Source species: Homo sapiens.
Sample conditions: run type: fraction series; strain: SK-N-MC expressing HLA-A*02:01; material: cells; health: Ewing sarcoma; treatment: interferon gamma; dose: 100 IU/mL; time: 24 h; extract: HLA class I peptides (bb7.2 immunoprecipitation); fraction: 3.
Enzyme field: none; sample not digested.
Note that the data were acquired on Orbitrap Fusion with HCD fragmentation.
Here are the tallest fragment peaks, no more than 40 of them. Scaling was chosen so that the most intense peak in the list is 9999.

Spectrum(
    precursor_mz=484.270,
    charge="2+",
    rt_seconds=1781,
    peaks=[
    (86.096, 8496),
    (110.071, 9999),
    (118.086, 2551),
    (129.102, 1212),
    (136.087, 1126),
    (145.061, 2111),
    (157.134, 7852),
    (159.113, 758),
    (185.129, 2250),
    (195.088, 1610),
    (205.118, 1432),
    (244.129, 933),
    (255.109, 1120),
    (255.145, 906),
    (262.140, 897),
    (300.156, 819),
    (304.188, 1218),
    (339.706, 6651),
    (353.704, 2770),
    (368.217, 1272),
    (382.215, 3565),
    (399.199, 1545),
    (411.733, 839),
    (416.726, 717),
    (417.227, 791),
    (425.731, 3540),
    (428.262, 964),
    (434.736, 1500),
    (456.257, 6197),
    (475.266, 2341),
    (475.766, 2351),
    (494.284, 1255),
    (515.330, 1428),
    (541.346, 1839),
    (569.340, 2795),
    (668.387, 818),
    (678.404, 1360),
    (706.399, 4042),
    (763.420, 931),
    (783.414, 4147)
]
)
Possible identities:
  ALDRIHGSV (prob. 0.99)
Modifications: none
Chemical formula: C41H70N14O13
Calculated mass: 966.5247 Da
Intensity explained: 80%
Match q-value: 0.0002
Source protein: Probable helicase with zinc finger domain (HELZ, P42694)
Residues: 1495-1503
Species: Homo sapiens
Order not fixed by the main ion series: A1-L2
Matched peaks: imm(H) (110.07); imm(L/I) (86.10); a2 (157.13); b4 (456.26); y7 (783.41); b6 (706.40); b7^2 (382.22); b8^2 (425.73); b5 (569.34); b6^2 (353.70); y1 (118.09); prec-H2O^2+i (475.77); prec-H2O^2 (475.27); b2 (185.13); int(GS) (145.06); a5 (541.35); int(HG) (195.09); y4 (399.20); y2 (205.12); a6 (678.40); a4 (428.26); y3-H2O (244.13); b7 (763.42); y3 (262.14); b3 (300.16); y6 (668.39); b8-H2O^2 (416.73)